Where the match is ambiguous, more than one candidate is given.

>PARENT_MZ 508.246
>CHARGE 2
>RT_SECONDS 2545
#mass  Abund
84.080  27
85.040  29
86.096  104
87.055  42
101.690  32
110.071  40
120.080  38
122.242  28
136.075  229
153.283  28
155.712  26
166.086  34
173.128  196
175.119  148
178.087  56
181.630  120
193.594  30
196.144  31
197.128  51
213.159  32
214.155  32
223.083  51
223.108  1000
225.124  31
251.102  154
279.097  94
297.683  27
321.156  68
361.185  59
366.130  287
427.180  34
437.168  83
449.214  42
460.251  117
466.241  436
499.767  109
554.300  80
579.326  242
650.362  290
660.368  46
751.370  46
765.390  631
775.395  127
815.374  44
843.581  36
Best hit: SYDAIGAYR, 0.99
Modifications: none | Monoisotopic mass: 1014.4771 Da | Explained intensity: 69% | Bond coverage: 5 of 8 | Residues the ladder does not order: S1-Y2, G6-Y8
Peaks accounted for: 86.096 imm L/I; 136.075 imm Y; 175.119 y1; 223.108 a2; 251.102 b2; 279.097 int YD; 321.156 y2-NH3; 366.130 b3; 437.168 b4; 449.214 y4-NH3; 466.241 y4; 579.326 y5; 650.362 y6; 765.390 y7

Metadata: Sample organism: Arabidopsis thaliana. The proteins were cleaved with trypsin. Instrument: Orbitrap Fusion, HCD.